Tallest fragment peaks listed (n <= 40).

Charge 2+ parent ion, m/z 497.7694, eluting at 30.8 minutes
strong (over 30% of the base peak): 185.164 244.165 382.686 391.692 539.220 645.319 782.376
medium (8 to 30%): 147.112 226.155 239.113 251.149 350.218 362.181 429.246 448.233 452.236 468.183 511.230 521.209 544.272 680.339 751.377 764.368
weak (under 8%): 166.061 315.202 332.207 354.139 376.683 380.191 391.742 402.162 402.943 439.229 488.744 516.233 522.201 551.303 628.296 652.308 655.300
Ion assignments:
* 147.112 = y1 +K
* 244.165 = y2 +P
* 315.202 = y3 +A
* 429.246 = y4 +N
* 544.272 = y5 +D
* 645.319 = y6 +T
* 782.376 = y7 +H
* 391.692 = y7++
* 448.233 = y8++ +I
* 350.218 = b3 +VIH
* 680.339 = b6 +TDN
* 751.377 = b7 +A
* 226.155 = y2-H2O
* 628.296 = y6-NH3
* 764.368 = y7-H2O
* 382.686 = y7-H2O++
* 439.229 = y8-H2O++
* 332.207 = b3-H2O
* 185.164 = a2
* 239.113 = internal HT
* 251.149 = internal IH
* 354.139 = internal HTD
* 402.162 = internal TDNA
* 468.183 = internal HTDN
Leading candidate: VIHTDNAPK
ID confidence: 99%
Formula: C43H71N13O14; Explained intensity: 81%; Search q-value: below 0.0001; Measured neutral mass: 993.524 Da

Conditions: The sample: organism: Bdellovibrio bacteriovorus; material: cells; extract: whole cell extract; method: Q Exactive, HCD, 120 min gradient. Proteins were cut into peptides with trypsin. Peptide fragmentation: HCD.